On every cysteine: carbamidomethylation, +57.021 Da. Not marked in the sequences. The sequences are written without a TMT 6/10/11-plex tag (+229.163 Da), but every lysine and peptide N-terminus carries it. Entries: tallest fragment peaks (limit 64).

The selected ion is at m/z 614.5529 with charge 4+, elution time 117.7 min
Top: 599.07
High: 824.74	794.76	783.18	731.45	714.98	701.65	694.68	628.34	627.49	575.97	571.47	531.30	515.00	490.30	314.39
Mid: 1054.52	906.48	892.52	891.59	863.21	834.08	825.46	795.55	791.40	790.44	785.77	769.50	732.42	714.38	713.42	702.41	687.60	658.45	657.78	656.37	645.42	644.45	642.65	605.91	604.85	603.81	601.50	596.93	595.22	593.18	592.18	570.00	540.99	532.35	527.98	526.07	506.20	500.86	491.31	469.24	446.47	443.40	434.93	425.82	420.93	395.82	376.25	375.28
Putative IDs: {"DGEISHCLLFYTYHDVTR": 0.99}
PTMs: only the fixed ones | Formula: C107[13C]4H164N27[15N]O33S | Calculated mass: 2454.1841 Da | Precursor error: -0.6 ppm | Matched intensity: 61% | Bonds covered: 13 of 17 | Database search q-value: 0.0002 | From protein: RecQ-like DNA helicase BLM (BLM, P54132) | Position in protein: 983-1000 | Species: Homo sapiens | Observed mass: 2454.182 Da | Order taken from the database: D1-E3, V16-R18
Identified fragments: 375.28 (y(3)), 490.30 (y(4)), 627.49 (y(5)), 314.39 (y(5)^2), 790.44 (y(6)), 891.59 (y(7)), 446.47 (y(7)^2), 1054.52 (y(8)), 527.98 (y(8)^2), 601.50 (y(9)^2), 657.78 (y(10)^2), 714.38 (y(11)^2), 794.76 (y(12)^2), 863.21 (y(13)^2), 575.97 (y(13)^3), 604.85 (y(14)^3), 642.65 (y(15)^3), 531.30 (b(3)), 644.45 (b(4)), 731.45 (b(5)), 434.93 (b(6)^2), 515.00 (b(7)^2), 571.47 (b(8)^2), 701.65 (b(10)^2), 783.18 (b(11)^2), 656.37 (b(14)^3), 694.68 (b(15)^3), 713.42 (b(5)-H2O), 824.74 (b(12)-H2O^2), 491.31 (y(4) isotope), 532.35 (b(3) isotope), 732.42 (b(5) isotope), 791.40 (y(6) isotope)

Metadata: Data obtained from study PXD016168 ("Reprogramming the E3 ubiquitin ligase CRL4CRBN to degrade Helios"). Sample source (organism): Homo sapiens. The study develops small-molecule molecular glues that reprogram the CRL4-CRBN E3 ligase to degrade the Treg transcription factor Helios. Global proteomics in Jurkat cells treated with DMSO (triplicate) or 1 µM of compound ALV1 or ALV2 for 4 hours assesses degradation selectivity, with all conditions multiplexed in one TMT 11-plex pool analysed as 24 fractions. Experimental condition: run type: fraction series; strain: Jurkat; material: cells; health: T-cell acute lymphoblastic leukemia cell line; time: 4 hours; tmt channels: vehicle (DMSO) x3, ALV1 1 µM, ALV2 1 µM; fraction: 22. Digestion of the proteins employed trypsin. The mass spectrometer used was Orbitrap Fusion Lumos, with CID as the fragmentation method. Fragment masses are of low resolution, good to about 0.5 m/z.